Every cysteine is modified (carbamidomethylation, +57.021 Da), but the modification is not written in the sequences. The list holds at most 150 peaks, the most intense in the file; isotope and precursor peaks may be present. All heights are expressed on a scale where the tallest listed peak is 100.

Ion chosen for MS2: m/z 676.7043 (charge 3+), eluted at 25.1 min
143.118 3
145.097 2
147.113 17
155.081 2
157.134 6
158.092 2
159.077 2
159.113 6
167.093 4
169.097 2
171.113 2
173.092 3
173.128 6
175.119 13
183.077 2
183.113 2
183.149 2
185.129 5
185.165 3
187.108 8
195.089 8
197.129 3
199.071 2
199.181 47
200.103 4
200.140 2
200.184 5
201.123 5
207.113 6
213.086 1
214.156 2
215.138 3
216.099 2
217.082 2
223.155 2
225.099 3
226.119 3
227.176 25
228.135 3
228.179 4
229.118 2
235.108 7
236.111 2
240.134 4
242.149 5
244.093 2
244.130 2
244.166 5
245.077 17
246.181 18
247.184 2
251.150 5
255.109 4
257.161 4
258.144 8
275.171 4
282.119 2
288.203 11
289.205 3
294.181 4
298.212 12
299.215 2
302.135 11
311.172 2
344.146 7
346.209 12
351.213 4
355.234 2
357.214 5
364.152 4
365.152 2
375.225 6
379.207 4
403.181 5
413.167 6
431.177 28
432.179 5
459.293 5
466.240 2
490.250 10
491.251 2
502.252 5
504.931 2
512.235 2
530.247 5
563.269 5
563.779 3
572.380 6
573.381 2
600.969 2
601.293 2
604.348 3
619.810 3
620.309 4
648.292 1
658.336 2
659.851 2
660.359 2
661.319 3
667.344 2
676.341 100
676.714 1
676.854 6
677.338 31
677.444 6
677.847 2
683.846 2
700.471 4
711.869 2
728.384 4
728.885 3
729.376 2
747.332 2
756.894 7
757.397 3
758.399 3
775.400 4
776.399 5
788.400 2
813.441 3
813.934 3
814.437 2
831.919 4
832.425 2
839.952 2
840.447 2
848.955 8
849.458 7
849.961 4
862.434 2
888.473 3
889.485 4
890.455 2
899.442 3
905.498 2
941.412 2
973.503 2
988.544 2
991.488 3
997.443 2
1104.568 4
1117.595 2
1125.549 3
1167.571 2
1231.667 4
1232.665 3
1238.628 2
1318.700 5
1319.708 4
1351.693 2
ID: no confident match
Precursor neutral mass: 2027.091 Da

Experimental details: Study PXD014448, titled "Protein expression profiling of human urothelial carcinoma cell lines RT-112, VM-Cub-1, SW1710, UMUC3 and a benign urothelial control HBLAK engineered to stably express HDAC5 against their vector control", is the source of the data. Sample from Homo sapiens. The sample: strain: HBLAK; material: cultured cells; genotype: empty vector control; health: benign urothelial; medium: CnT-Prime epithelial culture medium. Proteins were proteolysed with trypsin. How were the spectra acquired? On Q Exactive, using HCD.